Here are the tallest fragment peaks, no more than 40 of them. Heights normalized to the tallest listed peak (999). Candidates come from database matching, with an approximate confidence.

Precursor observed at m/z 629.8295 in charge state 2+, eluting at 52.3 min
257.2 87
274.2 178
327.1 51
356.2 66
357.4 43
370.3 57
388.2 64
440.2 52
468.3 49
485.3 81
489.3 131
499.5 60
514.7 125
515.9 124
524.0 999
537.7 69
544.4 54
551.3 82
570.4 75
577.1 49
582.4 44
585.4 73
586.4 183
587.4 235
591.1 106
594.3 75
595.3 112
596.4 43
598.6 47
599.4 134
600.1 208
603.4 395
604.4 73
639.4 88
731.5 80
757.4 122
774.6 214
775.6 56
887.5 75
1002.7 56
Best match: ANADLK(carb)NTNVR (90%)
PTMs: carbamylation on K6; Precursor error: +1.5 ppm; Matched intensity: 38%; Bonds covered: 8 of 10; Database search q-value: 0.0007; Measured neutral mass: 1257.644 Da; Residues whose order the peaks leave open: N2-A3, V10-R11
Peaks accounted for: y5 = 603.4, y6 = 774.6, y2 = 274.2, y4 = 489.3, y6-17 = 757.4, b6-17 = 639.4, b3 = 257.2, b5 = 485.3, y10^2 = 594.3, y7 = 887.5, y5+i = 604.4, y5-18 = 585.4, y3 = 388.2, y3-18 = 370.3, y6+i = 775.6, y8 = 1002.7, b5-17 = 468.3

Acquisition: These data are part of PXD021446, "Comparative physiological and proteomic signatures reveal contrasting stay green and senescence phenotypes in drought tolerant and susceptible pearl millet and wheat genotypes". Species in the dataset: Triticum aestivum and [Pennisetum] glaucum subsp. monodii. Proteins were cut into peptides with trypsin. Fragment spectra were generated by CID and measured on LTQ Orbitrap Elite. Fragment masses are of low resolution, good to about 0.5 m/z.